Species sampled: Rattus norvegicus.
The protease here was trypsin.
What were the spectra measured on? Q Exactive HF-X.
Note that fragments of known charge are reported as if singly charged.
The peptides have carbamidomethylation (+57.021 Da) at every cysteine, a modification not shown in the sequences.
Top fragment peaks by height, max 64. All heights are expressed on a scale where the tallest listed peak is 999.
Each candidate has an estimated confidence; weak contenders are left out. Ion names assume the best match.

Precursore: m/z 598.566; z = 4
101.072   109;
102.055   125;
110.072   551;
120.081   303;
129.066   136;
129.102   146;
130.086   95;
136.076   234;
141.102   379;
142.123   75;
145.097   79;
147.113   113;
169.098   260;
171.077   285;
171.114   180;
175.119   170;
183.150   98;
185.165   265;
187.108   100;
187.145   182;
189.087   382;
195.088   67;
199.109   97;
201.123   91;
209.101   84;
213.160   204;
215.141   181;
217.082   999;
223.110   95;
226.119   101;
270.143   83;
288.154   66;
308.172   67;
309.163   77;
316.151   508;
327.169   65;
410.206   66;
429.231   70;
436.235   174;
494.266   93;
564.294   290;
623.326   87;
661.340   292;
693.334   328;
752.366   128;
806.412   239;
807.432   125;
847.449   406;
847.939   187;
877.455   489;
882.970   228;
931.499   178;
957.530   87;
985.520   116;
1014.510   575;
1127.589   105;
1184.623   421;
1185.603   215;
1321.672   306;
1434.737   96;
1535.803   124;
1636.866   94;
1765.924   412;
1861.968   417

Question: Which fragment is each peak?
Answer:
175.119 → y(1) +R
436.235 → y(4) +GGF
564.294 → y(5) +Q
693.334 → y(6) +E
806.412 → y(7) +L
877.455 → y(8) +A
1014.510 → y(9) +H
1127.589 → y(10) +L
1184.623 → y(11) +G
1321.672 → y(12) +H
661.340 → y(12)++
1434.737 → y(13) +I
1535.803 → y(14) +T
1636.866 → y(15) +T
847.449 → y(16)++ +G
882.970 → y(17)++ +A
1861.968 → y(18) +P
931.499 → y(18)++
217.082 → b(2) +TD
316.151 → b(3) +V
429.231 → b(4) +L
189.087 → a(2)
288.154 → a(3)
129.066 → internal AG
141.102 → internal PA-CO
169.098 → internal PA
171.114 → internal GL
185.165 → internal VL-CO
187.145 → internal LT-CO
195.088 → internal HG
199.109 → internal TP
213.160 → internal VL
215.141 → internal LT
226.119 → internal PAG
270.143 → internal TPA
308.172 → internal IHG
327.169 → internal TPAG
101.072 → imm Q
102.055 → imm E
110.072 → imm H
120.081 → imm F

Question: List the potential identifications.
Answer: TDVLTPAGTTIHGLHALEQGGFR [firm, 99%]